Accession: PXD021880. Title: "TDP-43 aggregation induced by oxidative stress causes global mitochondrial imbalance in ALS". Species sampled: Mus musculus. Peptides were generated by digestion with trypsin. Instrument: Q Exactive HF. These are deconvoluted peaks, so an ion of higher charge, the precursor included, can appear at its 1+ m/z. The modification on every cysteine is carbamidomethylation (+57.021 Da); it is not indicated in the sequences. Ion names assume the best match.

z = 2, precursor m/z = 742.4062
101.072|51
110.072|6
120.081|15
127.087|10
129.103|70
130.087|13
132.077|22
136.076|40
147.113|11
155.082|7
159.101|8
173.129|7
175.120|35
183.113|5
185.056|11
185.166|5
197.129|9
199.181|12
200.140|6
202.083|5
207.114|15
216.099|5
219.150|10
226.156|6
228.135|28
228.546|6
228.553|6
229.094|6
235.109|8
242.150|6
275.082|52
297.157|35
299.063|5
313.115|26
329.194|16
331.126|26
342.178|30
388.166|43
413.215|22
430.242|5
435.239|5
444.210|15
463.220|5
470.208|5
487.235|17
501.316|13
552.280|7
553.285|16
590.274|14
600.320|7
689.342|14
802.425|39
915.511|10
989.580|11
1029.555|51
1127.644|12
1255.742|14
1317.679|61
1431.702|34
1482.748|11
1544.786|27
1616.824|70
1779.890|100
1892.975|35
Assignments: {"175.12": "y1", "200.14": "a2", "228.14": "b2", "329.19": "y3", "342.18": "b3", "413.22": "y4-NH3", "430.24": "y4", "552.28": "b5-NH3", "590.27": "y5", "689.34": "y6", "802.43": "y7", "915.51": "y8", "1029.56": "y9"}
Suggested sequence: INNINILVCTPGR (confidence 0.99)
Precursor error: +0.1 ppm; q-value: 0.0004; Taxon: Mus musculus; Measured neutral mass: 1482.798 Da; Order not fixed by the main ion series: I1-N2, P11-G12